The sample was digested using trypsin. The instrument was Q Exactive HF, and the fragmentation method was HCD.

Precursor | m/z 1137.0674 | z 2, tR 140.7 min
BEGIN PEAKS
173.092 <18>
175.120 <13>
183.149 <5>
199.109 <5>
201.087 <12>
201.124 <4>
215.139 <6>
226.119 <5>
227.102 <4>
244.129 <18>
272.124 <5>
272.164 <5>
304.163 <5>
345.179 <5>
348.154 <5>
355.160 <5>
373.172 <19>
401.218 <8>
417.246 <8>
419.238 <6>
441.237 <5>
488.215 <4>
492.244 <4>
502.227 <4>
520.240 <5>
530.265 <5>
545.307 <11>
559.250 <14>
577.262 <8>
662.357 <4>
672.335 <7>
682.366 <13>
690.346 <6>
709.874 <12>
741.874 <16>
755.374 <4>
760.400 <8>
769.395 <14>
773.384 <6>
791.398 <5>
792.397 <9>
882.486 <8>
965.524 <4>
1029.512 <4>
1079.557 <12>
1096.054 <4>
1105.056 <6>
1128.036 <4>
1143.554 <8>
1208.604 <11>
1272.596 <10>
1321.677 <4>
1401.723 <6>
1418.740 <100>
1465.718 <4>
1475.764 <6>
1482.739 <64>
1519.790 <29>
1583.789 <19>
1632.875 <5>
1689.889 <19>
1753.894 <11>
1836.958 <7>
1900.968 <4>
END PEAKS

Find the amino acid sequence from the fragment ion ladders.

Precursor record: m/z 1137.0674 | charge 2+ | neutral mass 2272.120 Da.

Here is the y series, read from the C-terminus and starting from water plus a proton (19.018):
y1 175.120: +156.102 = R
y2 304.163: +129.043 = E
y3 417.246: +113.083 = L/I
y4 545.307: +128.061 = Q
y5 682.366: +137.059 = H
y6 769.395: +87.029 = S
y7 882.486: +113.091 = L/I
y8 1029.512: +147.026 = M(+15.99)
y9 1143.554: +114.042 = N
y10 1272.596: +129.042 = E
y12 1482.739: +210.143 = possibly L/I + P
y13 1583.789: +101.050 = T
y15 1753.894: +170.105 = possibly A + V, or G + L/I
y16 1900.968: +147.074 = F
From the last y ion up to MH+: 372.16 = a mass that would fit W + W

b ladder, read from the N-terminal end, beginning with a proton (1.007):
b2 173.092: +172.085 = possibly A + T
b3 244.129: +71.037 = A
b4 373.172: +129.043 = E
b5 520.240: +147.068 = F
b6 577.262: +57.022 = G
b7 690.346: +113.084 = L/I
b8 791.398: +101.052 = T

From these steps alone: [172.085]AEFGLT[210.143]ENM[Oxidation]LSHQLER. L stands for leucine or isoleucine, which have the same mass.

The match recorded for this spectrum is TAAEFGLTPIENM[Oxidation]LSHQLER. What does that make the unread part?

172.085 = TA (calculated 172.085)
210.143 = PI (calculated 210.137)
Whole peptide: calculated 2272.116 Da, measured 2272.120.

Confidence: 99%
Marked peaks:
175.120,y1
304.163,y2
417.246,y3
545.307,y4
682.366,y5
769.395,y6
882.486,y7
1029.512,y8
1143.554,y9
1272.596,y10
1482.739,y12
741.874,y12++
1583.789,y13
792.397,y13++
1753.894,y15
1900.968,y16
173.092,b2
244.129,b3
373.172,b4
520.240,b5
577.262,b6
690.346,b7
791.398,b8
965.524,y8-CH4SO
1079.557,y9-CH4SO
1208.604,y10-CH4SO
1418.740,y12-CH4SO
1465.718,y12-NH3
709.874,y12-CH4SO++
1519.790,y13-CH4SO
760.400,y13-CH4SO++
1632.875,y14-CH4SO
1689.889,y15-CH4SO
1836.958,y16-CH4SO
226.119,b3-H2O
355.160,b4-H2O
502.227,b5-H2O
559.250,b6-H2O
672.335,b7-H2O
773.384,b8-H2O
345.179,a4
492.244,a5
662.357,a7
199.109,int TP
201.087,int AE
201.124,int LS
215.139,int LT
272.124,int AAE
348.154,int AEF
441.237,int TPIE